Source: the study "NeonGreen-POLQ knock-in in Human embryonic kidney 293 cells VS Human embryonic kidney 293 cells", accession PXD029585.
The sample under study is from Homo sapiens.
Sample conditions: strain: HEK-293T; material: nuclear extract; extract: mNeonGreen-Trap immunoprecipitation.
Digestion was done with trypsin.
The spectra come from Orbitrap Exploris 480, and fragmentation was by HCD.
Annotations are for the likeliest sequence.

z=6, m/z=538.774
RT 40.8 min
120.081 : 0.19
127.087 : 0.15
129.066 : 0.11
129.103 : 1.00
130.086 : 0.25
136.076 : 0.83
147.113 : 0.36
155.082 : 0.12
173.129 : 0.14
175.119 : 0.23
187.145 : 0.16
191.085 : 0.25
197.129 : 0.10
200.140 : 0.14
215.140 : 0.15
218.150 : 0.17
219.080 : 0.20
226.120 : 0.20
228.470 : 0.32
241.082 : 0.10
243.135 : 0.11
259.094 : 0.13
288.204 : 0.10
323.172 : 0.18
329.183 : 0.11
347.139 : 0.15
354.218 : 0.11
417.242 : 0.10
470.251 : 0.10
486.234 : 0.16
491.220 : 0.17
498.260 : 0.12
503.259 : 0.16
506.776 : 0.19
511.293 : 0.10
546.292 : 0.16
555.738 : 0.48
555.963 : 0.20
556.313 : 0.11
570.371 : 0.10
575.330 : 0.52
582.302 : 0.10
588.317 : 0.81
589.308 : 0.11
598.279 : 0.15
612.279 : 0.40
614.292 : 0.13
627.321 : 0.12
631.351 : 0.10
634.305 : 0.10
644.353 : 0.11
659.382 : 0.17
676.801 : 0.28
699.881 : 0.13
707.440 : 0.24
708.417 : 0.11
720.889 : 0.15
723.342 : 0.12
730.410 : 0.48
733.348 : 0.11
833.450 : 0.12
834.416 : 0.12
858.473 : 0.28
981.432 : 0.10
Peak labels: 147.11 = y1 | 218.15 = y2 | 570.37 = y5 | 707.44 = y6 | 354.22 = y6++ | 511.29 = y10++ | 575.33 = y12++ | 720.89 = y14++ | 833.45 = y16++ | 555.96 = y16+++ | 588.32 = y17+++ | 723.34 = b6 | 981.43 = b8 | 491.22 = b8++ | 555.74 = b9++ | 612.28 = b10++ | 676.80 = b11++ | 733.35 = b12++ | 129.10 = y1-H2O | 130.09 = y1-NH3 | 200.14 = y2-H2O | 129.07 = int. AG | 197.13 = int. PV | 215.14 = int. EL-CO | 226.12 = int. PQ | 241.08 = int. EE-H2O | 243.14 = int. EL | 259.09 = int. EE | 323.17 = int. PPQ | 329.18 = int. KEA | 486.23 = int. PPQY | 614.29 = int. PPQYQ | 136.08 = Y immonium
Best match: HQKEAEEEELEIPPQYQAGGSGIHRPVAK
Match probability: 99%
Competing matches: none found
Modified residues: none | Monoisotopic mass: 3226.6007 Da | From protein: RRP12-like protein (RRP12, Q5JTH9) | Protein positions: 1197-1225 | Observed mass: 3226.600 Da | Order not shown by the fragments: H1-E6, P14-Q15, Y16-Q17, A18-G19, G20-I23, R25-V27